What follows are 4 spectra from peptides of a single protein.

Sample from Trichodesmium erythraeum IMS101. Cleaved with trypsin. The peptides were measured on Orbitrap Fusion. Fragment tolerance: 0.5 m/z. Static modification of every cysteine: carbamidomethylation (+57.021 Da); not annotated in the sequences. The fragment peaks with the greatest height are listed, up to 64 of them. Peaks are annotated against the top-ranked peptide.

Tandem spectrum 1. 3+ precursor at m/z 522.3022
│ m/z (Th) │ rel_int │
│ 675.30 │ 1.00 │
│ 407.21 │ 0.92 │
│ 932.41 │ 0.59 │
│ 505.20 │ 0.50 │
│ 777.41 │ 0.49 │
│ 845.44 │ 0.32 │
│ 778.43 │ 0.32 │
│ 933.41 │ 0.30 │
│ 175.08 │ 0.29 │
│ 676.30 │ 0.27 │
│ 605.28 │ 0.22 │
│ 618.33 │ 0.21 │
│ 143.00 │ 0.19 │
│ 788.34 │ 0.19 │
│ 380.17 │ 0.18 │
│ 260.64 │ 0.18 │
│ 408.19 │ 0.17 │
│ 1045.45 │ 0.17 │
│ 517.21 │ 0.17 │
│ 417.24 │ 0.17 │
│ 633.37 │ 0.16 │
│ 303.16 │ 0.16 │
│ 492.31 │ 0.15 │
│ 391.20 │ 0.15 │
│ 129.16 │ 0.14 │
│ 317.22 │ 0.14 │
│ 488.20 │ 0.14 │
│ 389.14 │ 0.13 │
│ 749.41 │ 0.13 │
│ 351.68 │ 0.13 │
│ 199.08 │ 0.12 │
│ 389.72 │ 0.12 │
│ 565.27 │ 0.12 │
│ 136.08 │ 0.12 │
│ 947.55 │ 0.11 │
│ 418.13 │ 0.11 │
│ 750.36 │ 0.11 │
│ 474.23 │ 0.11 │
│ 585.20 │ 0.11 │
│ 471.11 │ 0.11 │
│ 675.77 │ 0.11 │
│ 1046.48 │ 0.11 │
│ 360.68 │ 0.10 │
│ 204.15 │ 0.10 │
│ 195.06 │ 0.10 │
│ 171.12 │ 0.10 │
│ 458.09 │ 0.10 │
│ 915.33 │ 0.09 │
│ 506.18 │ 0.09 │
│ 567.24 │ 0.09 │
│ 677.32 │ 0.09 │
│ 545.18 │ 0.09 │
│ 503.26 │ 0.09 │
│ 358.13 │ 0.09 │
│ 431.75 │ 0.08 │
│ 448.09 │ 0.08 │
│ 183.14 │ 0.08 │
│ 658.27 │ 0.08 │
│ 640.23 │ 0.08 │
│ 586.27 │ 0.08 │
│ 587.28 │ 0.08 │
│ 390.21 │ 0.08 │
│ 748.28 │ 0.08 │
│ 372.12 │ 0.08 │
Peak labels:
175.08  y1 +R
391.20  y3 +SE
505.20  y4 +N
618.33  y5 +I
675.30  y6 +G
788.34  y7 +L
845.44  y8 +G
932.41  y9 +S
1045.45  y10 +L
407.21  b3 +RIH
204.15  b3^2
260.64  b4^2 +L
633.37  b5 +L
317.22  b5^2
360.68  b6^2 +S
777.41  b7 +G
389.72  b7^2
947.55  b9 +LG
474.23  b9^2
488.20  y4-NH3
658.27  y6-NH3
503.26  b4-NH3
380.17  b7-H2O^2
129.16  a1
492.31  a4
408.19  b3 iso1
506.18  y4 iso1
778.43  b7 iso1
933.41  y9 iso1
1046.48  y10 iso1
Sequence: RIHLLSGLGINSER (0.99)

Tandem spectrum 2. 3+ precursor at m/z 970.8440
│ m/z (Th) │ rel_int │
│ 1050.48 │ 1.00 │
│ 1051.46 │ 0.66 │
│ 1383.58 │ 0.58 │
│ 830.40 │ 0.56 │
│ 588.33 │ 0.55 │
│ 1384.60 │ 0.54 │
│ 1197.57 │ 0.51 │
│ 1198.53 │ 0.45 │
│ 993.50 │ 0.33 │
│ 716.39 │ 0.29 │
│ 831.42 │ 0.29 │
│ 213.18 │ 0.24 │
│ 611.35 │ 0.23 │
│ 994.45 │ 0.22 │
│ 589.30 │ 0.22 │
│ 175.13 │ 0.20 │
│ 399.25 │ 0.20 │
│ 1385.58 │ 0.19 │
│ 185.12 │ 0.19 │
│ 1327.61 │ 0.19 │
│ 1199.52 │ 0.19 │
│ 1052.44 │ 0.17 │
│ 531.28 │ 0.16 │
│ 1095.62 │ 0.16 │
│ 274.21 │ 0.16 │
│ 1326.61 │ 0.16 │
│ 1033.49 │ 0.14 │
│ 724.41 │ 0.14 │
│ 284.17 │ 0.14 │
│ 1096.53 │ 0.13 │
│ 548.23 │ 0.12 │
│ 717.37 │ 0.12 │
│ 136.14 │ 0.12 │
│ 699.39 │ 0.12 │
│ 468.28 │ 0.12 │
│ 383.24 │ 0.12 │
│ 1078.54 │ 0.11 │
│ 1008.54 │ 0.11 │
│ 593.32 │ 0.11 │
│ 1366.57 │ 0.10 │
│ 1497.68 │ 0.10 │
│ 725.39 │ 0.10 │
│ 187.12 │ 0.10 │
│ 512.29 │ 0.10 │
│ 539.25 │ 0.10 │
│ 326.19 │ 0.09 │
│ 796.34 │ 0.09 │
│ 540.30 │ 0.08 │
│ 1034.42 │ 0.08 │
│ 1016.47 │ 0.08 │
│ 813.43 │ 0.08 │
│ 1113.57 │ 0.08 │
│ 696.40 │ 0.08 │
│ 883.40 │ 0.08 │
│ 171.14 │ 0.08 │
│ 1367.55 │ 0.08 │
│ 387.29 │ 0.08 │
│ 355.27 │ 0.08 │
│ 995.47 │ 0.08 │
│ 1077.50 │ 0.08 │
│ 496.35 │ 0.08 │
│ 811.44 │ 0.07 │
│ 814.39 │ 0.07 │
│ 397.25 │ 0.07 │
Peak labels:
175.13  y1 +R
274.21  y2 +V
387.29  y3 +I
531.28  y5 +GS
588.33  y6 +G
716.39  y7 +Q
830.40  y8 +N
993.50  y9 +Y
1050.48  y10 +G
1197.57  y11 +F
1326.61  y12 +E
1383.58  y13 +G
213.18  b2 +LV
326.19  b3 +L
383.24  b4 +G
496.35  b5 +L
611.35  b6 +D
724.41  b7 +L
811.44  b8 +S
1113.57  b11 +QSS
813.43  y8-NH3
1033.49  y10-NH3
1366.57  y13-NH3
593.32  b6-H2O
1008.54  b10-H2O
1095.62  b11-H2O
185.12  a2
355.27  a4
696.40  a7
136.14  Imm-Y
589.30  y6 iso1
717.37  y7 iso1
831.42  y8 iso1
994.45  y9 iso1
1034.42  y10-NH3 iso1
1051.46  y10 iso1
1198.53  y11 iso1
1367.55  y13-NH3 iso1
1384.60  y13 iso1
Sequence: LVLGLDLSQSSISTLGEFGYNQGGSIVR (0.99)

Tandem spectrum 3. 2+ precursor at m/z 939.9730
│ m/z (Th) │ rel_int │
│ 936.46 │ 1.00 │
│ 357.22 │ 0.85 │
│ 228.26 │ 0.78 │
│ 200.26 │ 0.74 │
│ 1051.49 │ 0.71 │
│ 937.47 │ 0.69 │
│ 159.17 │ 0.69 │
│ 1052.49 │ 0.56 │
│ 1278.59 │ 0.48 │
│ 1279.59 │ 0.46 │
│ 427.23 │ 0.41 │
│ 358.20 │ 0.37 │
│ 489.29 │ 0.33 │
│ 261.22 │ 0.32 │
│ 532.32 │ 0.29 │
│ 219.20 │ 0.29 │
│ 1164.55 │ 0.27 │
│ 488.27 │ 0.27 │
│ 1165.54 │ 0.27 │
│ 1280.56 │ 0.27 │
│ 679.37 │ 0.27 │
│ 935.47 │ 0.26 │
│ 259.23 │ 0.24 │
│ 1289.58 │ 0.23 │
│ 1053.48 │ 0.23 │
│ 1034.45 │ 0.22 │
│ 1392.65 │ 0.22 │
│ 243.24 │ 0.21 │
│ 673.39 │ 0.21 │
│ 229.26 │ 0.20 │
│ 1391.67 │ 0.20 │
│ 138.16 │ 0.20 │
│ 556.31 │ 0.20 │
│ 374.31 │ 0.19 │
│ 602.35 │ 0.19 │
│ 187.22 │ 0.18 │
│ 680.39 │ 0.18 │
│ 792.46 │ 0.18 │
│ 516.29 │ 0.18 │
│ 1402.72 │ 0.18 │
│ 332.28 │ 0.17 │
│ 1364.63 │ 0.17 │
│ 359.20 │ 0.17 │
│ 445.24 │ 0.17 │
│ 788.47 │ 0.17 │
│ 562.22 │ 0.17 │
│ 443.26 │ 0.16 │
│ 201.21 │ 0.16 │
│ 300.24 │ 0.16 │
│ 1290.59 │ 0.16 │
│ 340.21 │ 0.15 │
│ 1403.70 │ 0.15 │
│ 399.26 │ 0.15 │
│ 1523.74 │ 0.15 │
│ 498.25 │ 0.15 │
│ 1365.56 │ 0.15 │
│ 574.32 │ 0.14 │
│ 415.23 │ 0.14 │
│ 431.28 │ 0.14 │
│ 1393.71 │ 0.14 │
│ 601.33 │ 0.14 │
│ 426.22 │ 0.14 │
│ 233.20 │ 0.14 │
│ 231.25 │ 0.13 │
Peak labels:
431.28  y3 +QQR
532.32  y4 +T
679.37  y5 +F
792.46  y6 +L
936.46  y8 +GS
1051.49  y9 +D
1164.55  y10 +L
1278.59  y11 +N
1391.67  y12 +L
228.26  b2 +NI
357.22  b3 +E
488.27  b4 +M
601.33  b5 +L
340.21  b3-NH3
200.26  a2
937.47  y8 iso1
1052.49  y9 iso1
1279.59  y11 iso1
1392.65  y12 iso1
Sequence: NIEMLNLDGSLFTQQR (0.99)

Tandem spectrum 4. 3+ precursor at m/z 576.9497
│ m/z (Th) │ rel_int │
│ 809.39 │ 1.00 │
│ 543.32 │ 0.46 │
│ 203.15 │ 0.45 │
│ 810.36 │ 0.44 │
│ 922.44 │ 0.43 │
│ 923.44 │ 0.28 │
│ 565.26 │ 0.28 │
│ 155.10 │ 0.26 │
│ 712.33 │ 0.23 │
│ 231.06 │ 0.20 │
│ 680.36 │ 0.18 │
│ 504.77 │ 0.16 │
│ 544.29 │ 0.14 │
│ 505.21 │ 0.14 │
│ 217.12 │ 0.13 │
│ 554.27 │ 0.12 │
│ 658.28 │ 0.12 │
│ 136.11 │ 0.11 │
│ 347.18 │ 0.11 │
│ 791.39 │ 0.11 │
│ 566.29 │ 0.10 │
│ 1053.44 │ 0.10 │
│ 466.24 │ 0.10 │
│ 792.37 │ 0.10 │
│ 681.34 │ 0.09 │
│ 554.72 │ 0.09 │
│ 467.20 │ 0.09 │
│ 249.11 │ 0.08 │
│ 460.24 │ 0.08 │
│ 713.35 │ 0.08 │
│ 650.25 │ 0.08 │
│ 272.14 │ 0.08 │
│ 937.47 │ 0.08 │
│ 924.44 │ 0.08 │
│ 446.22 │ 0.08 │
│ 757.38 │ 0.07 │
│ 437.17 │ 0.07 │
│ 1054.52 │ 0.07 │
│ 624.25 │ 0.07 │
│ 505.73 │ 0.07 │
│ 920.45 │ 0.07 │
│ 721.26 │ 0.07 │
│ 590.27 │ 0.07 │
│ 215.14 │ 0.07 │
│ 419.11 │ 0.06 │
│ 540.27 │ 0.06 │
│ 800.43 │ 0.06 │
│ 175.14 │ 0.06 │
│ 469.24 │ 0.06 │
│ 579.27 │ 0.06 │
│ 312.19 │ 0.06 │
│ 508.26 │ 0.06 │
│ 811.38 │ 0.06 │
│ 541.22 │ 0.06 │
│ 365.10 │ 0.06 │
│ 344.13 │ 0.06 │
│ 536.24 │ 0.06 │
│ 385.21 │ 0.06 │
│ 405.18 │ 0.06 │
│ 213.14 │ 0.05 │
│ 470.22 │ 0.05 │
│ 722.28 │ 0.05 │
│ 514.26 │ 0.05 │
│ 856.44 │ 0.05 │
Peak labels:
175.14  y1 +R
508.26  y4 +GIY
565.26  y5 +G
712.33  y6 +F
809.39  y7 +P
405.18  y7^2
937.47  y8 +Q
469.24  y8^2
504.77  y9^2 +A
540.27  y10^2 +A
437.17  b4
536.24  b5 +V
650.25  b6 +N
721.26  b7 +A
791.39  y7-H2O
419.11  b4-H2O
136.11  Imm-Y
566.29  y5 iso1
713.35  y6 iso1
810.36  y7 iso1
Sequence: YSADVNAAQPFGGIYR (0.99)

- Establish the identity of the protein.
  Twin-arginine translocation pathway signal (Tery_3845, Q10XY7).

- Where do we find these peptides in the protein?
  LVLGLDLSQSSISTLGEFGYNQGGSIVR (170-197), RIHLLSGLGINSER (216-229), YSADVNAAQPFGGIYR (558-573), NIEMLNLDGSLFTQQR (727-742).

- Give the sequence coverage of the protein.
  Of 786 residues, they cover 74 (9%).